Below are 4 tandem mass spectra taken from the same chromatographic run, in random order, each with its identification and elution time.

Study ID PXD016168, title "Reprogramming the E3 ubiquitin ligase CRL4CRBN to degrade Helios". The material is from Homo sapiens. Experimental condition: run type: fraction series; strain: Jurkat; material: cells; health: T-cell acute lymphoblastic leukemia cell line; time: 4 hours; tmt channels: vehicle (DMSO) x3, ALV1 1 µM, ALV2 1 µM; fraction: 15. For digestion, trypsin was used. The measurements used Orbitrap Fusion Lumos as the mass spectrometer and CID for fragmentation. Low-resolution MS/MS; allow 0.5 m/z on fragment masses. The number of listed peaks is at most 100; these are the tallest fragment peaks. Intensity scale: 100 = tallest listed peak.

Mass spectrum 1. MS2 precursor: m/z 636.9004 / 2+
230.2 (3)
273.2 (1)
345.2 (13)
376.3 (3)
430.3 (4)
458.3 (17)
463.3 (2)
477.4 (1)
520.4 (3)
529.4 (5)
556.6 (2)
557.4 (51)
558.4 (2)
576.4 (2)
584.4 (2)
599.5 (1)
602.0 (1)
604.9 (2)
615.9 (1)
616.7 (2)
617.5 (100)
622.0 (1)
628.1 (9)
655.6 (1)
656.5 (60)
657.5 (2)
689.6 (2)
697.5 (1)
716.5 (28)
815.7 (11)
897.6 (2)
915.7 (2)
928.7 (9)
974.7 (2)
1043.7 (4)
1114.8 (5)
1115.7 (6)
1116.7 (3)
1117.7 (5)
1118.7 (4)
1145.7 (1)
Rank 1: [TMT6plex]-DLVVPGSK[TMT6plex]
Estimated confidence: very strong, 99%
Fragment annotation:
345.2  b1
376.3  y1
430.3  a2
458.3  b2
463.3  y2
520.4  y3
529.4  a3
557.4  b3
558.4  b3 isotope
617.5  y4
628.1  parent-H2O 2+
656.5  b4
657.5  b4 isotope
716.5  y5
815.7  y6
897.6  b7
928.7  y7
RT (min): 70.7

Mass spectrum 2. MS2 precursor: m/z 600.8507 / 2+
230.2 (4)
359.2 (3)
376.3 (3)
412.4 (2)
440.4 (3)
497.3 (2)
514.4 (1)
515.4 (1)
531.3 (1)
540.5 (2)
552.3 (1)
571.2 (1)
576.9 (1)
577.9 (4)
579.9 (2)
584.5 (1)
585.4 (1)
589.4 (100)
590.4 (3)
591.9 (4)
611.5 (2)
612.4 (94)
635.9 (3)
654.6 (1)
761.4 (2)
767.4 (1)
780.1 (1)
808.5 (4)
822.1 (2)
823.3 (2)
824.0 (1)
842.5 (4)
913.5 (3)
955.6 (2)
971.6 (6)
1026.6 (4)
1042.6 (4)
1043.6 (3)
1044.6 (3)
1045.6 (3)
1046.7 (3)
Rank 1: [TMT6plex]-PIGDPVFAR
Estimated confidence: very strong, 99%
Fragment annotation:
376.3  y3-NH3
440.4  b2
589.4  y5
590.4  y5 isotope
591.9  parent-H2O 2+
612.4  b4
761.4  y7
808.5  b6
955.6  b7
1026.6  b8
RT (min): 84.5

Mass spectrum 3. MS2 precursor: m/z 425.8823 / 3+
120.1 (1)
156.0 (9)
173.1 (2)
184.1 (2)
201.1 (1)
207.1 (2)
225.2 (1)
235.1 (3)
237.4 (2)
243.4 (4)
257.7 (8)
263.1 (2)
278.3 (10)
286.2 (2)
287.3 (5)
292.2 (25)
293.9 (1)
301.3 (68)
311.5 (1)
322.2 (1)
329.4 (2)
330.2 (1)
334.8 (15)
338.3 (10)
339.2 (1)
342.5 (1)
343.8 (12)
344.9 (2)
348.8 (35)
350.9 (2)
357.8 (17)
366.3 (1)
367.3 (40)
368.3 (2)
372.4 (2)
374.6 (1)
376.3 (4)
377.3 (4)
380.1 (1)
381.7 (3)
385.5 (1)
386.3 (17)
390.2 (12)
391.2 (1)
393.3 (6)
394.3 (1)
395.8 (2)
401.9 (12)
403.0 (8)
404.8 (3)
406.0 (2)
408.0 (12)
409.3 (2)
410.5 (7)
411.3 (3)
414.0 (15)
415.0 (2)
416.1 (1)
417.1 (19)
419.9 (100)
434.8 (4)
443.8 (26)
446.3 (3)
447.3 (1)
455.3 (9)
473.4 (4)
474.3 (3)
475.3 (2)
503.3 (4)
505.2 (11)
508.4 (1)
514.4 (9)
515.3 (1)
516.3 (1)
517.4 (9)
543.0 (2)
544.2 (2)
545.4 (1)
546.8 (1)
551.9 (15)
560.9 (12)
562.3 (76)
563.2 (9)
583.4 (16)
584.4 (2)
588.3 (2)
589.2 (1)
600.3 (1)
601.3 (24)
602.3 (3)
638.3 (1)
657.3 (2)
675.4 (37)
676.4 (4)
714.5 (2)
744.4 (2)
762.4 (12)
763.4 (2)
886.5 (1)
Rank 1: [TMT6plex]-HFSLGDFSH
Estimated confidence: very strong, 99%
Fragment annotation:
156.0  y1
184.1  b1 2+
257.7  b2 2+
301.3  b3 2+
338.3  y6 2+
348.8  b4-H2O 2+
357.8  b4 2+
367.3  b1
368.3  b1 isotope
377.3  b5-H2O 2+
381.7  y7 2+
386.3  b5 2+
390.2  y3
391.2  y3 isotope
419.9  parent-H2O 3+
434.8  b6-H2O 2+
443.8  b6 2+
446.3  y8-H2O 2+
455.3  y8 2+
505.2  y4
514.4  b2
515.3  b2 isotope
517.4  b7 2+
544.2  y5-H2O
551.9  b8-H2O 2+
560.9  b8 2+
562.3  y5
563.2  y5 isotope
583.4  b3-H2O
584.4  b3-H2O isotope
601.3  b3
602.3  b3 isotope
675.4  y6
676.4  y6 isotope
744.4  y7-H2O
762.4  y7
763.4  y7 isotope
RT (min): 69.1

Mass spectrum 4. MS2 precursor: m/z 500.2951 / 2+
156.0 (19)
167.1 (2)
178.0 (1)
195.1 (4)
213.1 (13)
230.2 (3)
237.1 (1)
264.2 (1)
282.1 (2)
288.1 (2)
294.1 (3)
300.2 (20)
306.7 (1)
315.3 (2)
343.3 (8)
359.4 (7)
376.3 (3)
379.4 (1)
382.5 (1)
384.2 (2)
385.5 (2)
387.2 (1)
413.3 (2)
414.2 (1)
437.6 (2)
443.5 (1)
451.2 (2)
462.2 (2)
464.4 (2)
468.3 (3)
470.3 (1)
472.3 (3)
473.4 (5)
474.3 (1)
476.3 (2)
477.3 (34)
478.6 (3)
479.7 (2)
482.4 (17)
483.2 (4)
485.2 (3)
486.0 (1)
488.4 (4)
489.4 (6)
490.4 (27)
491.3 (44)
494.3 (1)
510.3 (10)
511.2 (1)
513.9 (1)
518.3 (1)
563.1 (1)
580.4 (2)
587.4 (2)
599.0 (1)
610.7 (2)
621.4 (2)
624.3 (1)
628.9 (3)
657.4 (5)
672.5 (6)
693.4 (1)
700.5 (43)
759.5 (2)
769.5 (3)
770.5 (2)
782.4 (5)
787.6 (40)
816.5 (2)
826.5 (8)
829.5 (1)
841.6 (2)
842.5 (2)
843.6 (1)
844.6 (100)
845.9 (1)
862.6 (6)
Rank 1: [TMT6plex]-LFPLSGH
Estimated confidence: very strong, 99%
Fragment annotation:
156.0  y1
195.1  y2-H2O
213.1  y2
300.2  y3
343.3  b1
472.3  b2-H2O
490.4  b2
491.3  parent-H2O 2+
510.3  y5
511.2  y5 isotope
657.4  y6
672.5  a4
700.5  b4
759.5  a5
769.5  b5-H2O
787.6  b5
826.5  b6-H2O
844.6  b6
RT (min): 104.7